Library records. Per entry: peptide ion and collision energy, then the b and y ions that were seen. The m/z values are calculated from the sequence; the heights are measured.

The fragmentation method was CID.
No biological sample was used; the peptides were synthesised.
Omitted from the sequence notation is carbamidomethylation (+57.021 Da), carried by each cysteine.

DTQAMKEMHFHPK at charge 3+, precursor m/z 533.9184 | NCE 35
217.082  40 [b2]
244.166  170 [y2]
333.180  50 [y5^2]
345.140  20 [b3]
381.224  20 [y3]
398.700  210 [y6^2]
402.681  10 [b7^2]
416.178  30 [b4]
463.221  30 [y7^2]
468.202  20 [b8^2]
528.293  1000 [y4]
547.218  20 [b5]
592.789  140 [y9^2]
610.265  20 [b10^2]
628.307  420 [y10^2]
665.352  180 [y5]
675.313  30 [b6]
678.795  540 [b11^2]
692.337  320 [y11^2]
727.321  50 [b12^2]
804.356  100 [b7]
935.396  30 [b8]
1219.523  10 [b10]

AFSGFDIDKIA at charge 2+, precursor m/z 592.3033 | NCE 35
203.139  37 [y2]
219.113  56 [b2]
306.145  37 [b3]
331.234  37 [y3]
446.261  74 [y4]
483.251  74 [y9^2]
491.237  167 [b9^2]
510.235  111 [b5]
547.779  1000 [b10^2]
556.785  56 [y10^2]
559.345  56 [y5]
625.262  37 [b6]
674.372  111 [y6]
738.346  93 [b7]
821.440  56 [y7]
853.373  111 [b8]
878.462  74 [y8]
965.494  222 [y9]
981.468  871 [b9]
1094.552  74 [b10]

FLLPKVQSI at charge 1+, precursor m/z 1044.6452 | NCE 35
347.193  20 [y3]
374.244  10 [b3]
446.261  10 [y4]
471.297  10 [b4]
574.356  30 [y5]
599.392  30 [b5]
671.409  1000 [y6]
698.460  460 [b6]
784.493  180 [y7]
826.519  330 [b7]
897.577  10 [y8]
913.551  200 [b8]

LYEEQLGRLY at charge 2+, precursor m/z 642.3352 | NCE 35
182.081  40 [y1]
277.155  60 [b2]
295.165  160 [y2]
311.190  20 [y5^2]
375.219  30 [y6^2]
406.197  40 [b3]
439.740  10 [y7^2]
451.266  80 [y3]
495.256  380 [b8^2]
504.261  50 [y8^2]
508.288  180 [y4]
535.240  60 [b4]
551.798  1000 [b9^2]
585.793  90 [y9^2]
621.372  220 [y5]
663.298  30 [b5]
749.430  30 [y6]
776.383  60 [b6]
833.404  30 [b7]
878.473  50 [y7]
989.505  290 [b8]
1007.516  70 [y8]
1102.589  240 [b9]

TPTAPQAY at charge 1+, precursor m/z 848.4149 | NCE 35
371.193  30 [b4]
381.177  20 [y3]
468.245  10 [b5]
478.230  1000 [y4]
549.267  140 [y5]
596.304  80 [b6]
650.314  80 [y6]
667.341  340 [b7]
747.367  30 [y7]

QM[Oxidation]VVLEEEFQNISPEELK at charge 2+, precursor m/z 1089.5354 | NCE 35
375.170  20 [b3]
389.239  30 [y3]
474.238  50 [b4]
518.282  30 [y4]
587.322  30 [b5]
615.335  520 [y5]
702.367  1000 [y6]
716.365  30 [b6]
731.857  20 [y12^2]
796.378  20 [y13^2]
815.451  130 [y7]
845.407  50 [b7]
852.920  20 [y14^2]
902.454  50 [y15^2]
929.494  270 [y8]
951.988  20 [y16^2]
974.450  130 [b8]
1025.506  80 [y17^2]
1057.552  380 [y9]
1121.518  70 [b9]
1204.621  240 [y10]
1249.577  90 [b10]
1333.663  160 [y11]
1363.620  60 [b11]
1462.706  170 [y12]
1476.704  330 [b12]
1563.736  240 [b13]
1591.749  130 [y13]
1704.833  140 [y14]
1789.831  20 [b15]
1803.901  40 [y15]
1902.969  40 [y16]
1918.874  30 [b16]

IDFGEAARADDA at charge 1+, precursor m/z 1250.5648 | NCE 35
618.284  10 [y6]
689.321  50 [y7]
818.364  140 [y8]
860.426  30 [b8]
931.463  10 [b9]
1022.454  1000 [y10]
1046.490  320 [b10]
1161.517  620 [b11]

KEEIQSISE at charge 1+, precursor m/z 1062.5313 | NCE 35
387.187  20 [b3]
500.271  70 [b4]
563.267  20 [y5]
628.330  130 [b5]
676.351  30 [y6]
715.362  110 [b6]
828.446  1000 [b7]
915.478  280 [b8]
934.436  10 [y8]

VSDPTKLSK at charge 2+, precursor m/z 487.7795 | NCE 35
147.113  79 [y1]
187.108  206 [b2]
234.145  63 [y2]
288.689  16 [y5^2]
302.135  143 [b3]
337.216  381 [y6^2]
347.229  63 [y3]
394.729  778 [y7^2]
414.727  127 [b8^2]
438.245  762 [y8^2]
475.324  159 [y4]
500.235  16 [b5]
576.372  79 [y5]
628.330  63 [b6]
673.424  1000 [y6]
741.414  63 [b7]
788.451  444 [y7]
828.446  190 [b8]
875.483  190 [y8]

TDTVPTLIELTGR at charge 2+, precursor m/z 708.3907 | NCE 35
217.082  10 [b2]
318.130  60 [b3]
333.188  20 [y3]
417.198  130 [b4]
446.272  20 [y4]
500.295  80 [y9^2]
549.830  20 [y10^2]
575.315  70 [y5]
600.353  10 [y11^2]
688.399  70 [y6]
728.383  20 [b7]
801.483  10 [y7]
841.467  20 [b8]
902.531  10 [y8]
999.583  1000 [y9]
1083.593  10 [b10]
1098.652  20 [y10]
1184.641  20 [b11]
1199.699  20 [y11]

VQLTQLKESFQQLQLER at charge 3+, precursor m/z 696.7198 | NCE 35
228.134  80 [b2]
304.162  30 [y2]
341.218  40 [b3]
417.246  90 [y3]
442.266  20 [b4]
457.756  20 [y7^2]
514.293  10 [b9^2]
531.291  40 [y8^2]
545.304  170 [y4]
570.325  30 [b5]
574.807  20 [y9^2]
587.827  30 [b10^2]
639.328  20 [y10^2]
651.856  110 [b11^2]
658.388  180 [y5]
683.409  50 [b6]
703.375  20 [y11^2]
715.886  90 [b12^2]
759.917  100 [y12^2]
772.428  120 [b13^2]
786.447  120 [y6]
811.504  20 [b7]
823.947  100 [y13^2]
836.457  100 [b14^2]
874.471  370 [y14^2]
892.999  70 [b15^2]
914.505  70 [y7]
931.013  1000 [y15^2]
940.546  10 [b8]
957.520  80 [b16^2]
995.042  20 [y16^2]
1027.578  20 [b9]
1061.574  20 [y8]
1174.647  20 [b10]
1302.705  20 [b11]